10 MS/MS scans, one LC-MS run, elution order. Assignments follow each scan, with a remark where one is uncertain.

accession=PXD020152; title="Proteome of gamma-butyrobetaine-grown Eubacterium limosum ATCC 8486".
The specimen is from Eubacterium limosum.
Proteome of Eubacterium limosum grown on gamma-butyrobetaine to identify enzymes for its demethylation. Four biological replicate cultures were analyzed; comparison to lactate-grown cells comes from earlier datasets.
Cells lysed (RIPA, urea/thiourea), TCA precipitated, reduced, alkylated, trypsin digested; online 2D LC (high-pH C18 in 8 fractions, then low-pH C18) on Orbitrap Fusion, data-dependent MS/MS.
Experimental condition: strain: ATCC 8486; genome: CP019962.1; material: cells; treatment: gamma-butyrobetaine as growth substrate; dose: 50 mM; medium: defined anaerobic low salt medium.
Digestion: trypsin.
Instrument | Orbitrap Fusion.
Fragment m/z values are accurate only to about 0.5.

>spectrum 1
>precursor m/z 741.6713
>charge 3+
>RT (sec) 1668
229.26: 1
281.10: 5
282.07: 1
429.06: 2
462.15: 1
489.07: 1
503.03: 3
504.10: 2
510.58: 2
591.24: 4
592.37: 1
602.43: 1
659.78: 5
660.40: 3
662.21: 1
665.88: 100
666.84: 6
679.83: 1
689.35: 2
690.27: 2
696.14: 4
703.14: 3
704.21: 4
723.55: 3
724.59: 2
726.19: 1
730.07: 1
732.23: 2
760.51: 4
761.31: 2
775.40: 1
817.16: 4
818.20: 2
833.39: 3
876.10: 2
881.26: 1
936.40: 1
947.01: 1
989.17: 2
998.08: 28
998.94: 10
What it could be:
1. DIPFESEEKEN(+0.98)AELEEGTR	90%
Annotation: y5 = 591.24; y6 = 704.21; y7 = 833.39; y9++ = 510.58; y15++ = 876.10; y17++ = 998.08; y17+++ = 665.88; b11++ = 660.40; b13++ = 760.51; b14++ = 817.16; y5 isotope = 592.37

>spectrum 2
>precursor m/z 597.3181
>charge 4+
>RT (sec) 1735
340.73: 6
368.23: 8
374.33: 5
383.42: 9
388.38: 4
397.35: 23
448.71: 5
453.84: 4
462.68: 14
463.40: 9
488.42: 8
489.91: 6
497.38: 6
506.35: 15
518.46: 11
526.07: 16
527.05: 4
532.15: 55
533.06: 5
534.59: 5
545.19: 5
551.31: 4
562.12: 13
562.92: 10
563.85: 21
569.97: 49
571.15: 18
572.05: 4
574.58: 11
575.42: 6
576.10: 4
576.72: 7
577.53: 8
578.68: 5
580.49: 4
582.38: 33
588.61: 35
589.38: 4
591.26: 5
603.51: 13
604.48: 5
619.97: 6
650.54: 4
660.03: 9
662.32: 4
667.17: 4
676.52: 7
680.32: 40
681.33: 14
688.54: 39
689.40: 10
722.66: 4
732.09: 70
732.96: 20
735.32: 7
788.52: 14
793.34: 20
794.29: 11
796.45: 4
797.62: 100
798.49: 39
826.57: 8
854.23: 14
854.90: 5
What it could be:
1. VHTVGN(+0.98)AIMSGIGIGDKPVTGYAK	75%
2. another sequence or form	25%
Annotation: y7 = 735.32; y10++ = 518.46; y12++ = 603.51; y13++ = 660.03; y14++ = 688.54; y15++ = 732.09; y15+++ = 488.42; y16++ = 797.62; y16+++ = 532.15; y17++ = 854.23; y17+++ = 569.97; b7 = 680.32; b8 = 793.34; b8++ = 397.35; b9++ = 462.68; b10++ = 506.35; b13++ = 619.97; b14++ = 676.52; b17++ = 826.57; b7-H2O = 662.32; b12-H2O++ = 582.38; b7 isotope = 681.33; b8 isotope = 794.29

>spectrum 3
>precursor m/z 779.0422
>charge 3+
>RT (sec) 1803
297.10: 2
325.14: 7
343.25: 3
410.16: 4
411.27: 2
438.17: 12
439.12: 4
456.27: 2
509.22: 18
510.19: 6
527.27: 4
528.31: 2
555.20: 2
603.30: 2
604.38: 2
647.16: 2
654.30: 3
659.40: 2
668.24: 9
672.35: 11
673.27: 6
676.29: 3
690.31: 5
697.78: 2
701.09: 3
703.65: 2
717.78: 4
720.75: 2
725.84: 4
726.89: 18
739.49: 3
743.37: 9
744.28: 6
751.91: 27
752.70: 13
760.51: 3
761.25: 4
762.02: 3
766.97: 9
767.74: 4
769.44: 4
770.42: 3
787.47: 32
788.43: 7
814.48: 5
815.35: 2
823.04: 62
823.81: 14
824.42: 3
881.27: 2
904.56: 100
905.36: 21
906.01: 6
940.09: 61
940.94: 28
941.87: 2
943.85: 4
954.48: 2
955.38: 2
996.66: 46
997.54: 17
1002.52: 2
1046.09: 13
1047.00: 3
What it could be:
1. ENVLAYAAPEGENALREEAC(+57.02)K at M+1	90%
Annotation: y13++ = 751.91; y14++ = 787.47; y15++ = 823.04; y16++ = 904.56; y17++ = 940.09; y18++ = 996.66; y19++ = 1046.09; b3 = 343.25; b4 = 456.27; b5 = 527.27; b6 = 690.31; b7 = 761.25; b3-H2O = 325.14; b4-H2O = 438.17; b5-H2O = 509.22; b6-H2O = 672.35; b7-H2O or y13-NH3++ = 743.37

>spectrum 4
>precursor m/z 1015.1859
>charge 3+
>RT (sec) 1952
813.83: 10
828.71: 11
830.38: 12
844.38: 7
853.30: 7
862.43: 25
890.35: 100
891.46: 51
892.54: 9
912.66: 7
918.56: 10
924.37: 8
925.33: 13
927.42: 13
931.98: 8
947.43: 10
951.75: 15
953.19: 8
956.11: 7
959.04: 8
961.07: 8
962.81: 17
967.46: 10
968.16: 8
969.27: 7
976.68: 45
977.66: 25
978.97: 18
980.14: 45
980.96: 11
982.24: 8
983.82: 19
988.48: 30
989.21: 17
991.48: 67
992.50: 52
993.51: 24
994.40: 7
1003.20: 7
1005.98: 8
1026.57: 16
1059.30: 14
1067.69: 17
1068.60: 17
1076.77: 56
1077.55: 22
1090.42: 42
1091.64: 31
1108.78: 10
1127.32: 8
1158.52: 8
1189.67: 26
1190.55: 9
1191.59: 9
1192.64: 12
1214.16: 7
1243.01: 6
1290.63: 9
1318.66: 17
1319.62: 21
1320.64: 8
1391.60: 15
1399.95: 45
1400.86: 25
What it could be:
1. LKNPYITTDFSESQVEVVTPAYDTVPK at M+2	80%
2. LKNPYITTDFSESQ(+0.98)VEVVTPAYDTVPK at M+1	5%
3. another sequence or form	15%
Either deamidation, or the instrument picked a heavier isotope.
Annotation for the leading candidate: y8 = 890.35; y9 = 991.48; y10 = 1090.42; y11 = 1189.67; y12 = 1318.66; b7 = 830.38; b15++ = 862.43; b16++ = 927.42; b17++ = 976.68; b19++ = 1076.77; b25++ = 1399.95; b15-H2O++ = 853.30; y8 isotope = 891.46; y9 isotope = 992.50; y11 isotope = 1190.55

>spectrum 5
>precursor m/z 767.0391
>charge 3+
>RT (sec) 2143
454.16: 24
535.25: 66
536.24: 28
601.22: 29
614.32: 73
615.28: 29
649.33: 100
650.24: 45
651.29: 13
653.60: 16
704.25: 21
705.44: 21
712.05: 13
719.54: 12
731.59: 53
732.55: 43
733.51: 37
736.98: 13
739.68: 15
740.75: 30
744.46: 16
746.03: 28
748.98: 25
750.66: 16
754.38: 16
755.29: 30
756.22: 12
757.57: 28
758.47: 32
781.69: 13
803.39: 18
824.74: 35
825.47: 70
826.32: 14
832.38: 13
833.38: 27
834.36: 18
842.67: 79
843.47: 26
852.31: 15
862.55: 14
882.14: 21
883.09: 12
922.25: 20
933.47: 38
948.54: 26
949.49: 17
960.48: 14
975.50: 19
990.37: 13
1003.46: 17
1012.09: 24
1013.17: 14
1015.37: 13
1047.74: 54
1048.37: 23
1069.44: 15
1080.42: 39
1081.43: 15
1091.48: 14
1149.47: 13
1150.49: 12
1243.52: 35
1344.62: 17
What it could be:
1. IC(+57.02)QLVFAQMDEEALNPYAGK at M+2	90%
Annotation: y5 = 535.25; y6 = 649.33; y8 = 833.38; y15++ = 842.67; y17++ = 948.54; b5 = 614.32; b7 = 832.38; b8 = 960.48; b14++ = 824.74; b15++ = 882.14; b17++ = 1012.09; b18++ = 1047.74; y7-H2O or b6-NH3 = 744.46; y10 or b9 = 1091.48; y5 isotope = 536.24; b5 isotope = 615.28; y6 isotope = 650.24; y8 isotope = 834.36

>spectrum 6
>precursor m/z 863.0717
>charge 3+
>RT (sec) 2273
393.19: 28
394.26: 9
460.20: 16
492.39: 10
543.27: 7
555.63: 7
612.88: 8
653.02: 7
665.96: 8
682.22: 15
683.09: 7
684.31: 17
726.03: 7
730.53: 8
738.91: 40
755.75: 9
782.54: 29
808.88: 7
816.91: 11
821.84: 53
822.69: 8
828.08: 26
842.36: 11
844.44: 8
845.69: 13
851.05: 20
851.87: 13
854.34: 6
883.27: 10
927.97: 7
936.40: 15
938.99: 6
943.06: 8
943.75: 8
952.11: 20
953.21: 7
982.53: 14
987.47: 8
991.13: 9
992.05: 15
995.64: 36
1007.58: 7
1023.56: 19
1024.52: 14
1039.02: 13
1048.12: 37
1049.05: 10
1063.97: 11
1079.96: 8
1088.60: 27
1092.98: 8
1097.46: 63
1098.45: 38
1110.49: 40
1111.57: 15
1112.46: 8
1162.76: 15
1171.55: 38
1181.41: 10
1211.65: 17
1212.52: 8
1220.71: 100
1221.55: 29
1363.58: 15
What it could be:
1. DFDGDGYHLDEVLSSDSELVFVK at M+1	99%
Annotation: y3 = 393.19; y4 = 492.39; y7 = 821.84; y8 = 936.40; y9 = 1023.56; y10 = 1110.49; y21++ = 1162.76; b12 = 1363.58; b12++ = 682.22; b13++ = 738.91; b14++ = 782.54; b16++ = 883.27; b19++ = 1048.12; b20++ = 1097.46; b22++ = 1220.71; y12-H2O++ = 653.02; b15-H2O++ = 816.91; b19-H2O++ = 1039.02; b20-H2O++ = 1088.60; b22-H2O++ = 1211.65; y3 isotope = 394.26; y7 isotope = 822.69; y9 isotope = 1024.52; y10 isotope = 1111.57

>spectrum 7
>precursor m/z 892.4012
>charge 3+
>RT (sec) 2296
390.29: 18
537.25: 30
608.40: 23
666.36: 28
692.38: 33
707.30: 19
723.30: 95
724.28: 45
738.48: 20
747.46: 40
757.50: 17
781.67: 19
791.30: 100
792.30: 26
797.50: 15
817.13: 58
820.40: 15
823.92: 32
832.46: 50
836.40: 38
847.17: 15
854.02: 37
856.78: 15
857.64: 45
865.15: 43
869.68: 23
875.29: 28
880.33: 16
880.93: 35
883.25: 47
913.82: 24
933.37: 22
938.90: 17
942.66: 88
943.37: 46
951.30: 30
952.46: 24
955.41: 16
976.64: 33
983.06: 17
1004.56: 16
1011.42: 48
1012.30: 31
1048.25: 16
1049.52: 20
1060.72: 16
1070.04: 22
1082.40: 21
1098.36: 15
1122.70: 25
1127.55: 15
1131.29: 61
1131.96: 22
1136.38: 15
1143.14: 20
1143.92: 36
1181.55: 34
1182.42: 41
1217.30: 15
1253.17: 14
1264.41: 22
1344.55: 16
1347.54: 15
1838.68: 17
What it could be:
1. GADGIYDVGYAVYDTYDLGEFDQK at M+1	99%
Annotation: y3 = 390.29; y4 = 537.25; y5 = 666.36; y6 = 723.30; y7 = 836.40; y8 = 951.30; y10++ = 608.40; y12++ = 747.46; y14++ = 832.46; y15++ = 913.82; y16++ = 942.66; y18++ = 1049.52; y19++ = 1131.29; b7 = 692.38; b8 = 791.30; b10 = 1011.42; b11 = 1082.40; b12 = 1181.55; b13 = 1344.55; b17 = 1838.68; b18++ = 976.64; b21++ = 1143.14; y12-H2O++ = 738.48; y17-H2O++ = 983.06; b20-H2O++ = 1060.72; a9 = 820.40; y8-H2O or y16-H2O++ = 933.37; b23++ or y22-H2O++ = 1264.41; y6 isotope = 724.28; b8 isotope = 792.30; b10 isotope = 1012.30

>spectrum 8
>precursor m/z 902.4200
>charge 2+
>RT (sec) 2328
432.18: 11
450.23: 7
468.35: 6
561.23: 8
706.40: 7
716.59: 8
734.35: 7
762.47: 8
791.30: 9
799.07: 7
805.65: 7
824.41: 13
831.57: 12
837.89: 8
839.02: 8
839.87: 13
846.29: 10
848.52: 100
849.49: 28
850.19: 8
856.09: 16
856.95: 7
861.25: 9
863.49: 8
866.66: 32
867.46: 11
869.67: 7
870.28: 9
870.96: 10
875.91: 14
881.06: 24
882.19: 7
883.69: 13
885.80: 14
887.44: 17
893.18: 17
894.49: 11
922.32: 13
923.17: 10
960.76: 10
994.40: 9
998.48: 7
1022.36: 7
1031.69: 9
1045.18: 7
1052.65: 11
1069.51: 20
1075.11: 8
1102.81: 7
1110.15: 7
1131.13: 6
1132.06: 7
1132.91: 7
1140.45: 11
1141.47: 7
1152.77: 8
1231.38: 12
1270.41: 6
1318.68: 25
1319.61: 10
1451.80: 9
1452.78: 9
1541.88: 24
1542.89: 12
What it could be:
1. SFDELAAFMETEGLSR at M+1	99%
Annotation: y4 = 432.18; y5 = 561.23; y7 = 791.30; y8 = 922.32; y9 = 1069.51; y10 = 1140.45; b7 = 734.35; b8-H2O = 863.49; b9-H2O = 994.40; a7 = 706.40; precursor-H2O++ = 893.18; y8 isotope = 923.17

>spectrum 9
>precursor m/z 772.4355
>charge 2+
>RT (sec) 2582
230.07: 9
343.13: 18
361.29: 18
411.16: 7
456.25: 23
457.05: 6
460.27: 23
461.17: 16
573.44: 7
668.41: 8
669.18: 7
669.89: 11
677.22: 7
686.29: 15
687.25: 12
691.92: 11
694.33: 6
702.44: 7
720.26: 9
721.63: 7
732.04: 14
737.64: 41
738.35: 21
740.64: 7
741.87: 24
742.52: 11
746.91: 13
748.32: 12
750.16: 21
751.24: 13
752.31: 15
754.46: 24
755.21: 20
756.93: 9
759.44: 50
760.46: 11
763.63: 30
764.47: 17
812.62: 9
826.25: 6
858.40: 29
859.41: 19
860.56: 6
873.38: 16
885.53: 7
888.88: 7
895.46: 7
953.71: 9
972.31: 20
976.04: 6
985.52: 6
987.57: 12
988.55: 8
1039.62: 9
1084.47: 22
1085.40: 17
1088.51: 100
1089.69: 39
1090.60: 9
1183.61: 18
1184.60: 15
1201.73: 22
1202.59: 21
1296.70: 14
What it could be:
1. N(+0.98)NLITEVGELVLTK	65%
2. NN(+0.98)LITEVGELVLTK	30%
These differ only in where the modification sits.
Annotation for the leading candidate: y3 = 361.29; y4 = 460.27; y5 = 573.44; y6 = 702.44; y7 = 759.44; y8 = 858.40; y9 = 987.57; y10 = 1088.51; y11 = 1201.73; b2 = 230.07; b3 = 343.13; b4 = 456.25; b6 = 686.29; b10 = 1084.47; b11 = 1183.61; b12 = 1296.70; b6-H2O = 668.41; precursor-H2O++ = 763.63; y7 isotope = 760.46; y8 isotope = 859.41; y9 isotope = 988.55; b10 isotope = 1085.40; y10 isotope = 1089.69; b11 isotope = 1184.60; y11 isotope = 1202.59

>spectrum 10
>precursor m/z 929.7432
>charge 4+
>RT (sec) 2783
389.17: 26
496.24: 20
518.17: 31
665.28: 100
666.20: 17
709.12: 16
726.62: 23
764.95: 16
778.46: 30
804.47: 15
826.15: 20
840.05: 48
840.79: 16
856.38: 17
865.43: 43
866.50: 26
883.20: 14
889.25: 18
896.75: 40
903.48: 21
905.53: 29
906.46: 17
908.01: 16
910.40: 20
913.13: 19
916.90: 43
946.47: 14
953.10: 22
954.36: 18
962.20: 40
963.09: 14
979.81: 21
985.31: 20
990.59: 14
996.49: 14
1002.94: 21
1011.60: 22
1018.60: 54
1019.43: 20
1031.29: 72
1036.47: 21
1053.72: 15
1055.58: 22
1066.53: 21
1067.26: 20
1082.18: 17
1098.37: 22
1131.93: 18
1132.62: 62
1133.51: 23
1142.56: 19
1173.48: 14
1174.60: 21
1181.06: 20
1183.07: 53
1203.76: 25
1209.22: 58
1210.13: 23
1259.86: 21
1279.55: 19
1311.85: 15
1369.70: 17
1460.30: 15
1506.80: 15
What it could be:
1. EAILSPLLETEIDGATGVLLNITAGEDLSLFEVDR at M+2	85%
2. EAILSPLLETEIDGATGVLLN(+0.98)ITAGEDLSLFEVDR at M+1	5%
Either deamidation, or the instrument picked a heavier isotope.
Annotation for the leading candidate: y3 = 389.17; y4 = 518.17; y5 = 665.28; y6 = 778.46; y7 = 865.43; y11 = 1279.55; y15++ = 840.05; y19++ = 1031.29; y24++ = 1259.86; b17++ = 856.38; b18++ = 905.53; b19++ = 962.20; b20++ = 1018.60; b22++ = 1132.62; b23++ = 1183.07; b5-H2O = 496.24; b21-H2O++ = 1066.53; b24-H2O++ = 1209.22; b18-H2O++ or y16++ = 896.75; y17++ or b19-H2O++ = 953.10; y5 isotope = 666.20; y7 isotope = 866.50